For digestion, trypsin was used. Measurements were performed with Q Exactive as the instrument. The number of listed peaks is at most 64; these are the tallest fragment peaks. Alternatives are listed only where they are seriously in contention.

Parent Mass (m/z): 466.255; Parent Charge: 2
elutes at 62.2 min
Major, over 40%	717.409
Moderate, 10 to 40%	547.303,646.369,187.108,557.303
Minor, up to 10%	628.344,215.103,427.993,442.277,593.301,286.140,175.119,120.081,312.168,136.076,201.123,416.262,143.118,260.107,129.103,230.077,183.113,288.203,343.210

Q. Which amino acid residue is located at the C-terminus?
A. It is arginine (R).

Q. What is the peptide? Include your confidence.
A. DVAVMQLR (prob. 99%)

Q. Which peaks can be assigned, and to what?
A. 175.119 y1+, 288.203 y2+, 416.262 y3+, 547.303 y4+, 646.369 y5+, 717.409 y6+, 215.103 b2+, 286.140 b3+, 187.108 a2+, 260.107 MQ internal

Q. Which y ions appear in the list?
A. y1, y2, y3, y4, y5 and y6.

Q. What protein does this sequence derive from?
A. Coatomer subunit alpha (COPA, P53621), residues 351 to 358.

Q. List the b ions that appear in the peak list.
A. b2 and b3.

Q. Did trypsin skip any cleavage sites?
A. Zero missed sites.